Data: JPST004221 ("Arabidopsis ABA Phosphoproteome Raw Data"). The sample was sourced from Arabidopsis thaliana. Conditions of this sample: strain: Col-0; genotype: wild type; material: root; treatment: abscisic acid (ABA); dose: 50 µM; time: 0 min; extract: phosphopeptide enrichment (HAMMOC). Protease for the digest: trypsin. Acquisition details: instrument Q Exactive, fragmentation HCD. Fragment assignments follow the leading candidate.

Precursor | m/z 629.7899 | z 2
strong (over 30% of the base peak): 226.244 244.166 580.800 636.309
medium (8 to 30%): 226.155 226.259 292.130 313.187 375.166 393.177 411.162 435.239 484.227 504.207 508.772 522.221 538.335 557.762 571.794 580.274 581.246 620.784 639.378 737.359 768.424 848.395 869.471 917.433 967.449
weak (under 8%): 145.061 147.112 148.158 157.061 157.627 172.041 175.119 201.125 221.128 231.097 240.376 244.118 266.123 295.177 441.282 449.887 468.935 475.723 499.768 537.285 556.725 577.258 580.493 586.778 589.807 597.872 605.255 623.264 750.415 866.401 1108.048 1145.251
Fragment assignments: y1 at 147.112 | y2 at 244.166 | y3 at 411.162 | y5 at 636.309 | y6 at 737.359 | y7 at 866.401 | y8 at 967.449 | y8^2+ at 484.227 | y9^2+ at 557.762 | b2 at 145.061 | b3 at 292.130 | b4 at 393.177 | b5 at 522.221 | b6 at 623.264 | y2-18 at 226.155 | y3-98 at 313.187 | y4-98 at 441.282 | y5-98 at 538.335 | y6-98 at 639.378 | y7-98 at 768.424 | y7-18 at 848.395 | y8-98 at 869.471 | y8-98^2+ at 435.239 | y9-98^2+ at 508.772 | y10-98^2+ at 537.285 | b4-18 at 375.166 | b5-18 at 504.207 | b6-18 at 605.255 | b9-98 at 917.433 | precursor-98^2+ at 580.800 | precursor-18^2+ at 620.784 | TE internal at 231.097
Peptide: SGFTETPKS[+79.9663]PK, very high, 99%
Modified residues: phosphorylation on S9 | Formula: C52H84N13O21P | Theoretical neutral mass: 1257.5642 Da | Mass error: +0.8 ppm | Explained intensity: 68% | Bond coverage: 8 of 10 | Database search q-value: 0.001 | Measured neutral mass: 1257.565 Da | Cleavage: one end was not made by the enzyme | Order taken from the database: S1-G2, P7-K8